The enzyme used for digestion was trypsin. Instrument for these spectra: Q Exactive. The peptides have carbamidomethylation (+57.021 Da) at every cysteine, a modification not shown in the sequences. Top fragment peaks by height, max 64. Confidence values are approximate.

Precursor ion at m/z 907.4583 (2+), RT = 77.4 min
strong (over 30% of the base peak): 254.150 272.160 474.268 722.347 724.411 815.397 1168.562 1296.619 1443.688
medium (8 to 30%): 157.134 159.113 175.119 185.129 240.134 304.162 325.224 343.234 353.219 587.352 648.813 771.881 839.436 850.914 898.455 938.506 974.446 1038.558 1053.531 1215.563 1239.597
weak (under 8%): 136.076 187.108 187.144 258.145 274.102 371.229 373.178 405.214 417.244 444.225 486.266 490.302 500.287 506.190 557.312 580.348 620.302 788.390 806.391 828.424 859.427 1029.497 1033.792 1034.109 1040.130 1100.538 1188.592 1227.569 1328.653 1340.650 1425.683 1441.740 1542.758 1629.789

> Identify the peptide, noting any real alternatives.
LASVFGADDVDHLGLER
Reliability: very strong, 99%
Also possible: -

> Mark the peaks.
157.134 a2
159.113 int. SV-CO
175.119 y1
185.129 b2
187.108 int. SV
240.134 int. ASV-H2O
254.150 b3-H2O
258.145 int. ASV
272.160 b3
304.162 y2
343.234 a4
353.219 b4-H2O
371.229 b4
405.214 int. ASVF
417.244 y3
474.268 y4
500.287 b5-H2O
557.312 b6-H2O
587.352 y5
620.302 y11++
648.813 y12++
722.347 y13++
724.411 y6
771.881 y14++
806.391 y15-H2O++
815.397 y15++
839.436 y7
850.914 y16++
898.455 parent-H2O++
938.506 y8
1053.531 y9
1168.562 y10
1227.569 b12
1239.597 y11
1296.619 y12
1340.650 b13
1425.683 y13-H2O
1443.688 y13
1542.758 y14
1629.789 y15

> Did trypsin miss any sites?
Zero missed sites.